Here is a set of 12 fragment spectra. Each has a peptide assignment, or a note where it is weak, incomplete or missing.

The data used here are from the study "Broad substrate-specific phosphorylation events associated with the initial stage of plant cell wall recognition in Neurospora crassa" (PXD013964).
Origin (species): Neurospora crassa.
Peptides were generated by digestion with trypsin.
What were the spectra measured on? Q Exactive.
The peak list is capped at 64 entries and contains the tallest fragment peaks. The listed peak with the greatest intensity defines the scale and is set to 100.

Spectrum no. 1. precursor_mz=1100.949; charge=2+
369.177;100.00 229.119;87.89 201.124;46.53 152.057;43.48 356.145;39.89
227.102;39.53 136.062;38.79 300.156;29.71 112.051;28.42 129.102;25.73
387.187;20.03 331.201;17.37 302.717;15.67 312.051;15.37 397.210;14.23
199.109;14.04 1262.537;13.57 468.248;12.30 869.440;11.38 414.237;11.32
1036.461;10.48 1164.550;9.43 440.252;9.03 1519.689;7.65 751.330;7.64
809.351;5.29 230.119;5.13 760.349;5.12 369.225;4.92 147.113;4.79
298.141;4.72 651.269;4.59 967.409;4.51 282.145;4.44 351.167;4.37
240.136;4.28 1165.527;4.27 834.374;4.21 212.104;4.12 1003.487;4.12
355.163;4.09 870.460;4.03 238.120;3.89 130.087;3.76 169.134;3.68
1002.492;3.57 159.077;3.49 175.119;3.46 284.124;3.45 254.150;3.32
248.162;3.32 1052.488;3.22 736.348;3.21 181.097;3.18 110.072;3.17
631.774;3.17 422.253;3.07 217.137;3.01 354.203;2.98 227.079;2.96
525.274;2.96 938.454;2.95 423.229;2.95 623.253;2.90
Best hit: DLASVPEEPES(+79.97)PTEQT(+79.97)PSK 98%
Explained intensity: 62%; Species: Neurospora crassa; Residues the ladder does not order: D1-L2, V5-P9, E10-S11, P12-T16, P17-S18
Peak assignments: 129.102 (y1-H2O), 130.087 (y1-NH3), 147.113 (y1), 159.077 (int AS), 181.097 (int PT-H2O), 199.109 (int PT), 201.124 (a2), 227.102 (int PE), 229.119 (b2), 282.145 (b3-H2O), 300.156 (b3), 331.201 (y3), 356.145 (int PEE), 369.177 (b4-H2O), 387.187 (b4), 414.237 (y4-H3PO4), 468.248 (b5-H2O), 623.253 (y5-NH3), 631.774 (y11-H3PO4++), 809.351 (y14-H3PO4++), 869.440 (y8-H3PO4), 938.454 (b9), 967.409 (y8), 1262.537 (y11-H3PO4)

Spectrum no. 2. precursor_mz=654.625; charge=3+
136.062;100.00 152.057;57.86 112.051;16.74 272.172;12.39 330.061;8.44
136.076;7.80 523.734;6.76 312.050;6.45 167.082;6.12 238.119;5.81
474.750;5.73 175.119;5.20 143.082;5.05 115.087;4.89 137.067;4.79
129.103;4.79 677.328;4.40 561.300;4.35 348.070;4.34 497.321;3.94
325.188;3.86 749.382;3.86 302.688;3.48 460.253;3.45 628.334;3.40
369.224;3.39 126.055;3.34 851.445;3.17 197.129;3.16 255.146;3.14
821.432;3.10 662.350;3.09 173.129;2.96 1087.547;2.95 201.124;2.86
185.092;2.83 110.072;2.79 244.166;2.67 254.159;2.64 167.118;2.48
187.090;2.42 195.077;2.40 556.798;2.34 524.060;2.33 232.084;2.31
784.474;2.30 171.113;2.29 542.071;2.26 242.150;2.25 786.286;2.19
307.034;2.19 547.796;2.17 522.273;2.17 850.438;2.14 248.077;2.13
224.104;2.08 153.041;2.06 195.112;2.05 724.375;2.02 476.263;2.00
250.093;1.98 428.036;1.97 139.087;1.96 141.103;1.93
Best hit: AAVTVS(+79.97)PAAS(+79.97)PTSTTTSPR 70%; or AAVT(+79.97)VSPAAS(+79.97)PTSTTTSPR 15%
Too few site-determining ions to place the modification firmly.
Species: Neurospora crassa
Peak assignments (best match): 115.087 (a2), 143.082 (b2), 175.119 (y1), 242.150 (b3), 255.146 (y2-NH3), 272.172 (y2), 325.188 (b4-H2O), 460.253 (y4), 561.300 (y5), 662.350 (y6), 749.382 (y7), 850.438 (y8), 1087.547 (y11-H3PO4)

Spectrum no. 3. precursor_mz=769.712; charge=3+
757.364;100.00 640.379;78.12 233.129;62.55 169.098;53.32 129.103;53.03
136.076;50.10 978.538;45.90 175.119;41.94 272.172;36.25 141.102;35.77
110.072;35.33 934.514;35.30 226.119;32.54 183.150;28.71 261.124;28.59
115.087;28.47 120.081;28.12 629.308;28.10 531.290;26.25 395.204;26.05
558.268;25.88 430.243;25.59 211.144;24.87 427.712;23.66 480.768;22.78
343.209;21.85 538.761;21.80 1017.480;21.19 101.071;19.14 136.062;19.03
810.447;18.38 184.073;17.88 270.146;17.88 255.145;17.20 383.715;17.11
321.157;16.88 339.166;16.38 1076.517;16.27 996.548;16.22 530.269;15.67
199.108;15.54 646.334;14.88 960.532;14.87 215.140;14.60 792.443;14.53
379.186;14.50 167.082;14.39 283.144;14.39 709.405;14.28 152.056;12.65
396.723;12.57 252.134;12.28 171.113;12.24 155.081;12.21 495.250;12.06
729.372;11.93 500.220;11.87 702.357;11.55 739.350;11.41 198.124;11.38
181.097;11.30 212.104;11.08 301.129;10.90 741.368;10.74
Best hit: TGVHYAQPYLTPATS(+79.97)PLSAPR 95%
Explained intensity: 70%; Species: Neurospora crassa; Residues the ladder does not order: T1-H4, L10-T11, P12-S15, P16-L17
Peak assignments: 101.071 (immonium Q), 110.072 (immonium H), 136.076 (immonium Y), 141.102 (int PA-CO), 169.098 (int PA), 171.113 (int TP-CO), 175.119 (y1), 181.097 (int TP-H2O), 183.150 (int PL-CO), 198.124 (int QP-CO), 199.108 (int TP), 211.144 (int PL), 215.140 (int LT), 226.119 (int QP), 233.129 (int PY-CO), 252.134 (int TPA-H2O), 255.145 (y2-NH3), 261.124 (int PY), 270.146 (int TPA), 272.172 (y2), 301.129 (int HY), 343.209 (y3), 379.186 (b7++), 395.204 (b4), 427.712 (b8++), 430.243 (y4), 530.269 (a5), 538.761 (y10++), 558.268 (b5), 629.308 (b6), 640.379 (y6), 709.405 (y7-H3PO4), 729.372 (a7), 739.350 (b7-H2O), 757.364 (b7), 810.447 (y8-H3PO4), 978.538 (y10-H3PO4), 1017.480 (b9), 1076.517 (y10)

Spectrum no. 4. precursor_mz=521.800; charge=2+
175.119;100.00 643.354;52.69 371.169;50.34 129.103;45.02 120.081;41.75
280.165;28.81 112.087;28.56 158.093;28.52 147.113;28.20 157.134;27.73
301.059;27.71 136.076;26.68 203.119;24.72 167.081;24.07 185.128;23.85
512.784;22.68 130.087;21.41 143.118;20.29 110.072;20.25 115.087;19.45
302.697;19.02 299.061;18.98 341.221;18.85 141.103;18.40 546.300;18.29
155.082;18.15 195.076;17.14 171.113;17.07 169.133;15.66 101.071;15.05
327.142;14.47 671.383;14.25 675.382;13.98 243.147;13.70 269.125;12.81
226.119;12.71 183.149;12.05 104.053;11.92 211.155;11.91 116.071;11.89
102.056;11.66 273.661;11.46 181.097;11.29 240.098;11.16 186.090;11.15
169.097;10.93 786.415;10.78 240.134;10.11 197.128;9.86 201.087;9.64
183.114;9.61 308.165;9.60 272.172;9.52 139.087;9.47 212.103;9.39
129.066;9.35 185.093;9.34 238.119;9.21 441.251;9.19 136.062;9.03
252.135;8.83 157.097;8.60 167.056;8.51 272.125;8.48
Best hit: IAEAIQQAAK 55%
Peak assignments: 101.071 (immonium Q), 102.056 (immonium E), 129.103 (y1-H2O), 130.087 (y1-NH3), 147.113 (y1), 157.134 (a2), 185.128 (b2), 512.784 (parent-H2O++)

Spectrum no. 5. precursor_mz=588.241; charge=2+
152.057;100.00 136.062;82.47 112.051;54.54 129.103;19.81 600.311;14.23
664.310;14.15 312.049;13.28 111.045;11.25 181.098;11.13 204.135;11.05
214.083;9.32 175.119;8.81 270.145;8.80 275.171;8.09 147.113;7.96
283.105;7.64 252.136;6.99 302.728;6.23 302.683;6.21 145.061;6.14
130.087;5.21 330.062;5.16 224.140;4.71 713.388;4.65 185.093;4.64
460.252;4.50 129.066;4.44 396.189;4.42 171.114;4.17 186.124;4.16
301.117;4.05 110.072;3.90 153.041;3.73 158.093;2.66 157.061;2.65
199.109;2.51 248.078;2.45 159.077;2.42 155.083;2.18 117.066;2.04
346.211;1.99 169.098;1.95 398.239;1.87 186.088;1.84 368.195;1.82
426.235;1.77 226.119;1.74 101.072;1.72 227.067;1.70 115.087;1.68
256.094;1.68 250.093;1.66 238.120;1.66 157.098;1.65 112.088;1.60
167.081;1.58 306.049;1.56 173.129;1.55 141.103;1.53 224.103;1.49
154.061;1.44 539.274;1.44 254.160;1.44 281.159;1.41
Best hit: SGSS(+79.97)LGM(+15.99)NAAGK 45%; or SGS(+79.97)SLGM(+15.99)NAAGK 45%
Too few site-determining ions to place the modification firmly.
Species: Neurospora crassa
Peak assignments (best match): 117.066 (a2), 129.103 (y1-H2O), 130.087 (y1-NH3), 145.061 (b2), 147.113 (y1), 186.124 (y2-H2O), 204.135 (y2), 214.083 (b3-H2O), 275.171 (y3), 301.117 (b4-H3PO4), 346.211 (y4), 460.252 (y5), 600.311 (y7-CH4SO), 664.310 (y7)

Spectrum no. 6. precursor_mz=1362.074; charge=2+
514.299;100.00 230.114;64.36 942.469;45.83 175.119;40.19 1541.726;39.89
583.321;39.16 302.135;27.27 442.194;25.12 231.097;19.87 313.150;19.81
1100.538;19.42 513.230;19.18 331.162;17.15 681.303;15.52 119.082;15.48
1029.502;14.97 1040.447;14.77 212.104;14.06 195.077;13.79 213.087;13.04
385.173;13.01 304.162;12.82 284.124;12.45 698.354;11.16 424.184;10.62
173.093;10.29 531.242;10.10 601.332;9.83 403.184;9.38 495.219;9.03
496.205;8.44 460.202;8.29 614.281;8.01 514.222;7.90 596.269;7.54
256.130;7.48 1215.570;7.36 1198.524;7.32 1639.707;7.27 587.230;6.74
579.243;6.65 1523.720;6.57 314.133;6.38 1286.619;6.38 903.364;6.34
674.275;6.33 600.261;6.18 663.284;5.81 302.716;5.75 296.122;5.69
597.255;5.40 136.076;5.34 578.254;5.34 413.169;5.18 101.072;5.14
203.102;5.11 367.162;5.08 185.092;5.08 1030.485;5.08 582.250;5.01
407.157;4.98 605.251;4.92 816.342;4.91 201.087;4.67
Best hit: TQTEATSDSYPGTADASPFDS(+79.97)PLER 99%
Explained intensity: 79%; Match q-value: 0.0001; Species: Neurospora crassa; Residues the ladder does not order: T1-Q2, T6-Y10, P11-D15, A16-S17, P18-D20, P22-L23
Peak assignments: 101.072 (immonium Q), 136.076 (immonium Y), 173.093 (int AT), 175.119 (y1), 185.092 (int SP), 201.087 (int EA), 203.102 (int TE-CO), 212.104 (b2-H2O), 213.087 (b2-NH3), 230.114 (b2), 231.097 (int TE), 256.130 (int PGT), 284.124 (int TEA-H2O), 302.135 (int TEA), 304.162 (y2), 313.150 (b3-H2O), 314.133 (b3-NH3), 331.162 (b3), 403.184 (int TEAT), 442.194 (b4-H2O), 460.202 (b4), 513.230 (b5-H2O), 514.299 (y4), 531.242 (b5), 583.321 (y5-H3PO4), 614.281 (b6-H2O), 663.284 (y5-H2O), 681.303 (y5), 698.354 (y6-H3PO4), 816.342 (b8-H2O), 903.364 (b9-H2O), 942.469 (y8-H3PO4), 1029.502 (y9-H3PO4), 1040.447 (y8), 1100.538 (y10-H3PO4), 1198.524 (y10), 1215.570 (y11-H3PO4), 1541.726 (y15-H3PO4), 1639.707 (y15)

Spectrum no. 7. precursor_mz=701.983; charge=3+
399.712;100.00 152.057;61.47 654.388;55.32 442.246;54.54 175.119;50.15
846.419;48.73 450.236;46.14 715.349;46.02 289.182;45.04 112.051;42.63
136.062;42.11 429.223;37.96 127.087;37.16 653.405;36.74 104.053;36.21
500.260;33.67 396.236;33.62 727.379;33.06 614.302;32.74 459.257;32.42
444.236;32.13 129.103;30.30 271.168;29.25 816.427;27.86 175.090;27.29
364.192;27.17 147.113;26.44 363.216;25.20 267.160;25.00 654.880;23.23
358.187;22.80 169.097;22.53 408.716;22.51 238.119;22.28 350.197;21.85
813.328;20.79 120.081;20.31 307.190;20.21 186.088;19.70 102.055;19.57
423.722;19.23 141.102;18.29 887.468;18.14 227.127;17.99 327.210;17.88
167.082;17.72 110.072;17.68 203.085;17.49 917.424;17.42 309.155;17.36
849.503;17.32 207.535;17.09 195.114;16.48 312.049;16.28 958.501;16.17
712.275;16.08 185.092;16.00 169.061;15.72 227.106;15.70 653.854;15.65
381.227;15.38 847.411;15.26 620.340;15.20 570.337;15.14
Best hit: AMPPPSAPPTAAAMTNAANS(+79.97)R 90%
Explained intensity: 25%; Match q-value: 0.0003; Species: Neurospora crassa; Residues the ladder does not order: A1-M2, P3-P9, T10-M14, N16-S20
Peak assignments: 104.053 (immonium M), 175.090 (a2), 175.119 (y1), 203.085 (b2), 358.187 (y3-H3PO4), 429.223 (y4-H3PO4), 450.236 (int PPPSA), 500.260 (y5-H3PO4), 614.302 (y6-H3PO4), 712.275 (y6), 715.349 (y7-H3PO4), 813.328 (y7), 846.419 (b9), 917.424 (y9-H3PO4)

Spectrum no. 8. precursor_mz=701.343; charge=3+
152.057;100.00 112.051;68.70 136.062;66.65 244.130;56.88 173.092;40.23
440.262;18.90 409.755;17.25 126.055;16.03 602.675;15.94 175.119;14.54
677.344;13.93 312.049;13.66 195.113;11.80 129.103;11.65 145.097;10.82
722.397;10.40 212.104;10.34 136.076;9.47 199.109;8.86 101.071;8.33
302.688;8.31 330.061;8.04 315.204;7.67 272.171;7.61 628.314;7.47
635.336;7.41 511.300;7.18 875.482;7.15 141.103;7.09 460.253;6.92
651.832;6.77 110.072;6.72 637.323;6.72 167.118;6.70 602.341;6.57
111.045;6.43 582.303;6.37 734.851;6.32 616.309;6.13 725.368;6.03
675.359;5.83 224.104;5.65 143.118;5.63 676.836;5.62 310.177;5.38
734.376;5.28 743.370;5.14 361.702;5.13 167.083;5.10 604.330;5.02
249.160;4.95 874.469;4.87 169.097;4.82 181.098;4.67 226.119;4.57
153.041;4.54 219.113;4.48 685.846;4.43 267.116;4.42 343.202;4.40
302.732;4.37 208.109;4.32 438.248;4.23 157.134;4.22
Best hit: TAAVPPPPPPSSS(+79.97)NPNAPAPR 50%; or TAAVPPPPPPSS(+79.97)SNPNAPAPR 30%; or TAAVPPPPPPS(+79.97)SSNPNAPAPR 15%
Too few site-determining ions to place the modification firmly.
Species: Neurospora crassa
Peak assignments (best match): 145.097 (a2), 173.092 (b2), 175.119 (y1), 226.119 (b3-H2O), 244.130 (b3), 272.171 (y2), 315.204 (a4), 343.202 (b4), 361.702 (y7++), 440.262 (y4), 511.300 (y5), 637.323 (y13-H3PO4++), 685.846 (y14-H3PO4++), 722.397 (y7), 734.376 (y15-H3PO4++)

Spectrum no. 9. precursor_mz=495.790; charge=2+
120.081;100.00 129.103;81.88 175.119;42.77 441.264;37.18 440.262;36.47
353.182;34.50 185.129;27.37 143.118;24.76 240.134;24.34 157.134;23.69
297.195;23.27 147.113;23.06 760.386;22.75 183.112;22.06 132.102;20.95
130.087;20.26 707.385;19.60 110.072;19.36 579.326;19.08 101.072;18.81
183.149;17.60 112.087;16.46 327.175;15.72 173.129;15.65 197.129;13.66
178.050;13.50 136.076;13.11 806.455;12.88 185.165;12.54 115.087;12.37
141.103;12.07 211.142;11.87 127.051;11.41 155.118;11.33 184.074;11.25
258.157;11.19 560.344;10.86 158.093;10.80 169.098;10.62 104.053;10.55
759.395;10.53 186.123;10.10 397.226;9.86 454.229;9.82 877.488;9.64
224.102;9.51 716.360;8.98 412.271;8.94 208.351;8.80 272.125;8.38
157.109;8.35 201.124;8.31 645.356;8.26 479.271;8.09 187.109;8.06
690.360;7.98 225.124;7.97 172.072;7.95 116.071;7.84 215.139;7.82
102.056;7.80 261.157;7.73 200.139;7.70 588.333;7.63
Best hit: IAVQSFVAR 99%
Explained intensity: 29%; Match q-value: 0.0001; Species: Neurospora crassa; Residues the ladder does not order: S5-A8
Peak assignments: 101.072 (immonium Q), 112.087 (immonium R-NH3), 120.081 (immonium F), 157.109 (y1-H2O), 157.134 (a2), 158.093 (y1-NH3), 175.119 (y1), 185.129 (b2), 579.326 (y5), 690.360 (y6-NH3), 707.385 (y6), 806.455 (y7), 877.488 (y8)

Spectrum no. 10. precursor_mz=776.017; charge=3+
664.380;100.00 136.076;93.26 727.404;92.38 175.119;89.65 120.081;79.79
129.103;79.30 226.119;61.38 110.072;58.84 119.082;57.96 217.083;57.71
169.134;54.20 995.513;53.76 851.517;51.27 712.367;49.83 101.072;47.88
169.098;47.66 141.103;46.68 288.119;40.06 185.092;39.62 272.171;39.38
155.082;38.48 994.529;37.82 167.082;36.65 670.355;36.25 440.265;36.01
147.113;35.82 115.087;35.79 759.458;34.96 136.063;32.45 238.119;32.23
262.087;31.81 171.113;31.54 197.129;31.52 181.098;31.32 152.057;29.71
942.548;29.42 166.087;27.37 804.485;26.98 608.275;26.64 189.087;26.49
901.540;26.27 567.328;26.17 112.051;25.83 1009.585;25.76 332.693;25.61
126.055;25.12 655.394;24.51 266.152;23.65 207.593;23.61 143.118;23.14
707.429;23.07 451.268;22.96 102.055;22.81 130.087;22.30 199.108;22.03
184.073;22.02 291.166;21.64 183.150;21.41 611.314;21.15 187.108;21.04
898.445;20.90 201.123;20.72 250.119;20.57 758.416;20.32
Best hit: S(+79.97)SHMS(+79.97)SHILPSTPPPPQLPR 20%; or S(+79.97)SHMSS(+79.97)HILPSTPPPPQLPR 15%; or S(+79.97)S(+79.97)HMSSHILPSTPPPPQLPR 15%; or S(+79.97)SHMSSHILPS(+79.97)TPPPPQLPR 10%
Too few site-determining ions to place the modification firmly.
Peak assignments (best match): 101.072 (immonium Q), 110.072 (immonium H), 175.119 (y1), 272.171 (y2), 451.268 (y8++), 707.429 (y6), 804.485 (y7), 901.540 (y8)

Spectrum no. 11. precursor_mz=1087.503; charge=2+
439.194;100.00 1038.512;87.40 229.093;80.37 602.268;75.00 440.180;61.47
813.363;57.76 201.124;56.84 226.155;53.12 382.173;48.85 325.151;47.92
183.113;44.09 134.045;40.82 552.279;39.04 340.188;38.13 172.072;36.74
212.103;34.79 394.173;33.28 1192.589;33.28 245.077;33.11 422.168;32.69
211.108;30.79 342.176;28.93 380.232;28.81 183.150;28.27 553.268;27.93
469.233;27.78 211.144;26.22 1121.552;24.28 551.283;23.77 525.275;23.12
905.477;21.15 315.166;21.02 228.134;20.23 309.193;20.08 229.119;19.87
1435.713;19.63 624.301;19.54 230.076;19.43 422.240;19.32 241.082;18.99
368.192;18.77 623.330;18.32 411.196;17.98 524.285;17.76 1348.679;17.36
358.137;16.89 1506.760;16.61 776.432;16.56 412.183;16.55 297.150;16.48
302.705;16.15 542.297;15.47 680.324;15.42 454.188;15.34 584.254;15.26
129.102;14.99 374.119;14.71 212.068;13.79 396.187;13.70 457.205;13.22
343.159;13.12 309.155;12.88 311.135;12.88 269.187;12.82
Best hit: EVNGGLASGVAT(+79.97)PKPNPLEED 99%
Explained intensity: 73%; Species: Neurospora crassa; Residues the ladder does not order: E1-V2, L6-T12, P13-K14, P15-N16, P17-E20
Peak assignments: 134.045 (y1), 172.072 (int NG), 183.150 (int PL-CO), 201.124 (a2), 211.108 (b2-H2O), 211.144 (int PL), 212.103 (int PN), 226.155 (int PK), 228.134 (int GGL), 229.093 (int NGG), 229.119 (b2), 245.077 (y2-H2O), 309.155 (int PNP), 315.166 (a3), 325.151 (b3-H2O), 340.188 (int PLE), 342.176 (int NGGL), 343.159 (b3), 374.119 (y3-H2O), 382.173 (b4-H2O), 422.240 (int PNPL), 439.194 (b5-H2O), 440.180 (b5-NH3), 457.205 (b5), 469.233 (int PLEE), 551.283 (int PNPLE), 552.279 (b6-H2O), 553.268 (b6-NH3), 584.254 (y5-H2O), 602.268 (y5), 624.301 (b7-NH3), 680.324 (int PNPLEE), 813.363 (y7), 1038.512 (y9), 1121.552 (y10-H3PO4), 1192.589 (y11-H3PO4), 1348.679 (y13-H3PO4), 1435.713 (y14-H3PO4)

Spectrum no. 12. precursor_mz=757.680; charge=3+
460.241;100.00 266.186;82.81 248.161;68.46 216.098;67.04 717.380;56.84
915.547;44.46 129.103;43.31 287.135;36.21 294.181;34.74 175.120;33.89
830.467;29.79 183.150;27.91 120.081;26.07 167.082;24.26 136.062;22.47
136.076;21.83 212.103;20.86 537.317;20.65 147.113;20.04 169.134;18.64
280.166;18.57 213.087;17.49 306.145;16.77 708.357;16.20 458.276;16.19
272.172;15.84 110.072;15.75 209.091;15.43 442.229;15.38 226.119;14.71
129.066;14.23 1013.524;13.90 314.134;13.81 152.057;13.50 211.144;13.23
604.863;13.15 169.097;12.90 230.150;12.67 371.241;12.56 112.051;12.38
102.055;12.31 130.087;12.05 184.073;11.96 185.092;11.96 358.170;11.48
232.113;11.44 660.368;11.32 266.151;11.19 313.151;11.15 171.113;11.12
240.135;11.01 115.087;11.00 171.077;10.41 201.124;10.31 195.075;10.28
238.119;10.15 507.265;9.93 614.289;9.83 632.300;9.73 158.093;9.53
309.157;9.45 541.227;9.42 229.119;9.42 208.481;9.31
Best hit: TNAANS(+79.97)PSVAAS(+79.97)PLLGSLPDTK 70%; or TNAANSPS(+79.97)VAAS(+79.97)PLLGSLPDTK 15%
Too few site-determining ions to place the modification firmly.
Species: Neurospora crassa
Peak assignments (best match): 129.103 (y1-H2O), 130.087 (y1-NH3), 147.113 (y1), 216.098 (b2), 230.150 (y2-H2O), 248.161 (y2), 287.135 (b3), 314.134 (int PDT), 358.170 (b4), 442.229 (y4-H2O), 460.241 (y4), 717.380 (y7), 830.467 (y8)